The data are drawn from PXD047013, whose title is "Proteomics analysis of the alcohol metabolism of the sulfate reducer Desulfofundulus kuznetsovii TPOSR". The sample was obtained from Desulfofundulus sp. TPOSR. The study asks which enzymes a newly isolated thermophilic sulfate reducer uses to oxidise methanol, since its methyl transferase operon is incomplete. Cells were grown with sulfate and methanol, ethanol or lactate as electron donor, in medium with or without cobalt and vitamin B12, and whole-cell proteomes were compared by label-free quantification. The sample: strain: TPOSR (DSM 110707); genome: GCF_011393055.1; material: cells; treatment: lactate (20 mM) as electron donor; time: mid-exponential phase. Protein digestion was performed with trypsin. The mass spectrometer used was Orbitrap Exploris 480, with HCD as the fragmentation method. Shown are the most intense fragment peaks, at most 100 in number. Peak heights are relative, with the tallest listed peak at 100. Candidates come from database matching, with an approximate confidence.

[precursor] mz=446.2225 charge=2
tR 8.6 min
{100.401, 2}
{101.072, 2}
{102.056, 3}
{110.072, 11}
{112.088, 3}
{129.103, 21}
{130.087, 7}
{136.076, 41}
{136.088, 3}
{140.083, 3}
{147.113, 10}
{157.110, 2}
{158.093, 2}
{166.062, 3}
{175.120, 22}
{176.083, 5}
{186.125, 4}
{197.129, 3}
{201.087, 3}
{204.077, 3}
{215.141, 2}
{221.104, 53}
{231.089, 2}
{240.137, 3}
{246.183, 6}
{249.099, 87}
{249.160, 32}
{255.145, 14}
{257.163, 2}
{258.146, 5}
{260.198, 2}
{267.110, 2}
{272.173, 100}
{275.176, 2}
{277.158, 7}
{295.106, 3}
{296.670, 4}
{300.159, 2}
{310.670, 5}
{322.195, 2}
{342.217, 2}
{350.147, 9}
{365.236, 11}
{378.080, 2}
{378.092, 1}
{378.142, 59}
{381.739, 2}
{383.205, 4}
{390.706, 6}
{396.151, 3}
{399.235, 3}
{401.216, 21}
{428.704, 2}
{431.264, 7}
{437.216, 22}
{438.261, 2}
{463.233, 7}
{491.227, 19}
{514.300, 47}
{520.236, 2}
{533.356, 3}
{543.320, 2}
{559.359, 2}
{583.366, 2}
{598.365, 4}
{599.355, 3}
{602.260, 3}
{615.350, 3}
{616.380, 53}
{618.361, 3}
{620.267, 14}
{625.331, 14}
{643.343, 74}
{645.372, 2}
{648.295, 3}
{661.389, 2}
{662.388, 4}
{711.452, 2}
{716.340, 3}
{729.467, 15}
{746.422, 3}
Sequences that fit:
* [-18.0106]-EHELEPR	very likely, 90%
Modifications: cyclisation to pyroglutamate on the N-terminus
Matched intensity: 64%
Bond coverage: 6 of 6
Precursor neutral mass: 890.430 Da
Order taken from the database: none
Fragment matches: 175.12: y1, 272.17: y2, 401.22: y3, 514.30: y4, 643.34: y5, 390.71: y6++, 249.10: b2, 378.14: b3, 491.23: b4, 620.27: b5, 157.11: y1-H2O, 158.09: y1-NH3, 255.15: y2-NH3, 383.21: y3-H2O, 625.33: y5-H2O, 231.09: b2-H2O, 602.26: b5-H2O, 221.10: a2, 350.15: a3, 463.23: a4, 437.22: p-H2O++, 267.11: int(HE), 102.06: imm(E), 110.07: imm(H), 112.09: imm(R-NH3)